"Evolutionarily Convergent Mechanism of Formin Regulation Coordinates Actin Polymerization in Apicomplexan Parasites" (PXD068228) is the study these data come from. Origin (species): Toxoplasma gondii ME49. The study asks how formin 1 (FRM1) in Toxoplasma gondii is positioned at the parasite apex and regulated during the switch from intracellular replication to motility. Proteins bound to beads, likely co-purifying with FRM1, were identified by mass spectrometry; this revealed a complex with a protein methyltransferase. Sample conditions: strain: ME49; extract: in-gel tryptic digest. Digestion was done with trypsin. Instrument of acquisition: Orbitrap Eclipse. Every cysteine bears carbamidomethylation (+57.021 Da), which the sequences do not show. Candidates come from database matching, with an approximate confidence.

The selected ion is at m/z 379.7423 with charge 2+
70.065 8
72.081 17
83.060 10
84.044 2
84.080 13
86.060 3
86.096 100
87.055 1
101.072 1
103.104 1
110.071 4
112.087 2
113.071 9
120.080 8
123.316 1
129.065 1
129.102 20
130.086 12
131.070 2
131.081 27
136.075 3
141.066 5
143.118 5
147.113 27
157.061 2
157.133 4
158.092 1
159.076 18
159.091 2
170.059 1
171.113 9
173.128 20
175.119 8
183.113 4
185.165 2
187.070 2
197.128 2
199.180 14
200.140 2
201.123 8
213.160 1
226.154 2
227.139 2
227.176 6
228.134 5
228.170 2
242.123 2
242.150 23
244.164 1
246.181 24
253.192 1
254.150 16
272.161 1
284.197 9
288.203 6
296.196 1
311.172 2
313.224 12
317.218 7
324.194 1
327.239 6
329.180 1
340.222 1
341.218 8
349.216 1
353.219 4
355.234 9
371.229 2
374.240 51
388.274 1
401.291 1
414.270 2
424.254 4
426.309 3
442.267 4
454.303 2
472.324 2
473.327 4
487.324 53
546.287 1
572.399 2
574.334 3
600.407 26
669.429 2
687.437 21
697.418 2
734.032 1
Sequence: ASLLGAVK
Reliability: firm, 99%
Other contenders: -
Modifications: none
Calculated mass: 757.4698 Da
Share of listed intensity explained: 80%
Source protein: Uncharacterized protein (TGME49_230940, S8F2W9)
Species: Toxoplasma gondii
Precursor neutral mass: 757.470 Da
Assigned peaks: 72.081 -> imm(V), 84.080 -> imm(K-NH3), 86.096 -> imm(L/I), 101.072 -> internal GA-CO, 129.065 -> internal GA, 129.102 -> y(1)-H2O, 130.086 -> y(1)-NH3, 131.081 -> a(2), 141.066 -> b(2)-H2O, 143.118 -> internal LG-CO, 147.113 -> y(1), 159.076 -> b(2), 171.113 -> internal LG, 173.128 -> internal SL-CO, 183.113 -> internal SL-H2O, 199.180 -> internal LL-CO, 201.123 -> internal SL, 227.176 -> internal LL, 228.134 -> internal GAV, 228.170 -> y(2)-H2O, 242.150 -> internal LGA, 244.164 -> y(5)^2, 246.181 -> y(2), 254.150 -> b(3)-H2O, 272.161 -> b(3), 284.197 -> internal LLG, 317.218 -> y(3), 341.218 -> internal LGAV, 355.234 -> internal LLGA, 371.229 -> parent-NH3^2, 374.240 -> y(4), 414.270 -> a(5), 424.254 -> b(5)-H2O, 442.267 -> b(5), 487.324 -> y(5), 600.407 -> y(6), 669.429 -> y(7)-H2O, 687.437 -> y(7)